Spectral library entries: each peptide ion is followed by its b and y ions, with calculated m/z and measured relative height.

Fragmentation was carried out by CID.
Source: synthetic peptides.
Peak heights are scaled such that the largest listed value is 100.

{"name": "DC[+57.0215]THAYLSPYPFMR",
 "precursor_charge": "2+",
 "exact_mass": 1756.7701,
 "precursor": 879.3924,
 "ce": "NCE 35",
 "mz_array": [276.065, 306.159, 377.113, 431.182, 449.218, 453.228, 514.171, 523.224, 550.281, 585.209, 587.292, 604.756, 653.282, 691.340, 713.344, 741.864, 748.272, 792.336, 810.397, 821.879, 861.356, 897.429, 948.388, 1010.513, 1045.441, 1173.576, 1208.504, 1244.613, 1305.557, 1381.672, 1452.625, 1482.720, 1583.666],
 "intensity_array": [1, 1, 1, 1, 1, 2, 16, 1, 26, 43, 3, 1, 2, 28, 5, 8, 48, 1, 77, 42, 82, 100, 30, 62, 1, 82, 20, 44, 1, 5, 2, 1, 6],
 "ann": ["b2", "y2", "b3", "b7++", "y7++", "y3", "b4", "b9++", "y4", "b5", "y9++", "b10++", "b11++", "y11++", "y5", "y12++", "b6", "b13++", "y6", "y13++", "b7", "y7", "b8", "y8", "b9", "y9", "b10", "y10", "b11", "y11", "b12", "y12", "b13"]}

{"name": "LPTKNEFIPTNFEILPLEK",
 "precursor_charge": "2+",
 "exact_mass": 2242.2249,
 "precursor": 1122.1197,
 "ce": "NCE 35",
 "mz_array": [312.192, 389.239, 440.287, 486.292, 554.330, 571.316, 599.376, 602.335, 628.338, 683.372, 707.403, 712.460, 766.393, 822.935, 830.441, 841.503, 845.459, 879.477, 902.480, 943.525, 984.546, 988.571, 1040.578, 1049.067, 1102.614, 1141.625, 1203.662, 1255.668, 1300.715, 1402.737, 1413.799, 1531.779, 1560.867, 1644.863, 1689.910, 1757.947, 1803.953, 1855.000, 1932.048, 1968.084],
 "intensity_array": [1, 1, 2, 24, 2, 1, 7, 1, 1, 5, 1, 3, 1, 1, 16, 3, 1, 1, 1, 67, 1, 2, 3, 1, 2, 1, 2, 2, 100, 2, 12, 3, 8, 7, 4, 17, 5, 1, 1, 1],
 "ann": ["b3", "y3", "b4", "y4", "b5", "b10++", "y5", "y10++", "b11++", "b6", "y12++", "y6", "b13++", "b14++", "b7", "y7", "y14++", "b15++", "y15++", "b8", "b17++", "y8", "b9", "b18++", "y9", "b10", "y10", "b11", "y11", "b12", "y12", "b13", "y13", "b14", "y14", "b15", "y15", "b16", "y16", "b17"]}

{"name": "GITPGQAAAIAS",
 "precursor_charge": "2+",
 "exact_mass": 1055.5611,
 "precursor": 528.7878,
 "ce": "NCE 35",
 "mz_array": [171.113, 177.087, 272.160, 290.171, 361.208, 369.213, 426.235, 432.245, 503.282, 554.293, 625.330, 631.341, 688.362, 696.367, 767.405, 785.415, 880.489, 886.463, 951.526, 999.547],
 "intensity_array": [9, 13, 55, 9, 17, 5, 11, 25, 51, 40, 18, 3, 2, 26, 29, 100, 52, 5, 13, 1],
 "ann": ["b2", "y2", "b3", "y3", "y4", "b4", "b5", "y5", "y6", "b6", "b7", "y7", "y8", "b8", "b9", "y9", "b10", "y10", "b11", "y11"]}

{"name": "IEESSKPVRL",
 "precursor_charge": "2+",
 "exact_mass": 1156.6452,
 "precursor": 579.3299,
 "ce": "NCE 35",
 "mz_array": [243.134, 288.203, 306.713, 350.229, 372.177, 386.198, 387.271, 393.745, 435.732, 458.267, 459.209, 484.324, 513.783, 522.788, 546.241, 612.419, 674.336, 699.451, 771.388, 786.483, 870.457, 915.526, 1026.558, 1044.568],
 "intensity_array": [21, 4, 1, 1, 9, 1, 2, 12, 1, 63, 17, 84, 82, 100, 4, 17, 5, 20, 1, 30, 1, 32, 1, 3],
 "ann": ["b2", "y2", "y5++", "y6++", "b3", "b7++", "y3", "y7++", "b8++", "y8++", "b4", "y4", "b9++", "y9++", "b5", "y5", "b6", "y6", "b7", "y7", "b8", "y8", "b9", "y9"]}

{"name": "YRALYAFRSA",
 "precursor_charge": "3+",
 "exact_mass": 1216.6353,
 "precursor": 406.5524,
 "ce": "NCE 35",
 "mz_array": [167.098, 177.087, 196.108, 240.632, 252.650, 276.150, 320.172, 333.188, 334.182, 357.682, 369.700, 391.209, 414.224, 443.235, 480.257, 504.293, 521.285, 527.793, 551.294, 564.801, 667.356, 714.357, 738.393, 827.441],
 "intensity_array": [1, 3, 1, 19, 5, 49, 79, 19, 60, 26, 100, 18, 1, 7, 96, 31, 8, 2, 67, 5, 29, 7, 7, 1],
 "ann": ["y3++", "y2", "b3++", "y4++", "b4++", "y5++", "b2", "y3", "b5++", "y6++", "b6++", "b3", "y7++", "b7++", "y4", "b4", "b8++", "y9++", "y5", "b9++", "b5", "y6", "b6", "y7"]}

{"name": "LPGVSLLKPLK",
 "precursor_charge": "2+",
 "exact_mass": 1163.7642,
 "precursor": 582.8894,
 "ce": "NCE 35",
 "mz_array": [211.144, 260.197, 268.166, 356.260, 357.250, 367.234, 399.776, 404.768, 449.310, 453.295, 454.266, 477.821, 485.345, 509.837, 526.347, 567.350, 598.429, 680.434, 711.513, 798.545, 808.529, 897.613, 905.582, 954.635, 1018.666, 1051.687],
 "intensity_array": [4, 1, 3, 1, 16, 9, 2, 1, 1, 1, 5, 11, 8, 2, 100, 7, 8, 7, 7, 36, 12, 3, 3, 16, 8, 2],
 "ann": ["b2", "y2", "b3", "y6++", "y3", "b4", "y7++", "b8++", "y8++", "b9++", "b5", "y9++", "y4", "b10++", "y10++", "b6", "y5", "b7", "y6", "y7", "b8", "y8", "b9", "y9", "b10", "y10"]}